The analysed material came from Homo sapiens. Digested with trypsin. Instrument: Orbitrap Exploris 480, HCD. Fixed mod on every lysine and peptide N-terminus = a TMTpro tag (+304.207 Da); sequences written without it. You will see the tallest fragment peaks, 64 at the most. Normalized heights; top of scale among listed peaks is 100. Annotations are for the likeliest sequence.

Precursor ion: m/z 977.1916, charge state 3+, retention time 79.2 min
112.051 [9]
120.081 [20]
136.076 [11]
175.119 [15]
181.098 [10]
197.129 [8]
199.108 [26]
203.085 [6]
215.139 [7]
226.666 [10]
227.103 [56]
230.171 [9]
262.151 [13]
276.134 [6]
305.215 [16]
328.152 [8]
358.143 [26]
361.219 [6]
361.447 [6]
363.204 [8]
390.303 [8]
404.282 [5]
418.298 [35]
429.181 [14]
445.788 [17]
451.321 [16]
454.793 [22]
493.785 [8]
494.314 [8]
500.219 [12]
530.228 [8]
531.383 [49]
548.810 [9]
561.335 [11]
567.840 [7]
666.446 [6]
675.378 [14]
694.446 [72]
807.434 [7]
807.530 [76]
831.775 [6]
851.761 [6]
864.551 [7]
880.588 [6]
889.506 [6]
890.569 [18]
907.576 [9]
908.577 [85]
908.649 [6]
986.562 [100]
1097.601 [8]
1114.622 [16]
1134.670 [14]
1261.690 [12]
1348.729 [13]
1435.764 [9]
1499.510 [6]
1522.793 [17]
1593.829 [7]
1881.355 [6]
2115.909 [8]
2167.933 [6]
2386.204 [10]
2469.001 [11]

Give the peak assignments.
175.119 (y1); 262.151 (y2); 361.219 (y3); 561.335 (y5); 675.378 (y6); 889.506 (y8); 986.562 (y9); 493.785 (y9++); 1114.622 (y10); 1261.690 (y11); 1348.729 (y12); 1435.764 (y13); 1522.793 (y14); 1593.829 (y15); 418.298 (b1); 531.383 (b2); 694.446 (b3); 807.530 (b4); 908.577 (b5); 1134.670 (b7); 1097.601 (y10-NH3); 548.810 (y10-H2O++); 890.569 (b5-H2O); 390.303 (a1); 666.446 (a3); 880.588 (a5); 181.098 (int(TP-H2O)); 197.129 (int(IT-H2O)); 199.108 (int(TP)); 203.085 (int(MA)); 215.139 (int(IT)); 227.103 (int(PE)); 276.134 (int(FQ)); 328.152 (int(TPE)); 358.143 (int(PEM)); 429.181 (int(PEMA)); 500.219 (int(PEMAA)); 120.081 (imm F); 136.076 (imm Y); 305.215 (whole tag)

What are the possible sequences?
ILYITPEMAASSSFQPTLNSLVSR
ID confidence: 99%
Lower-ranked matches: -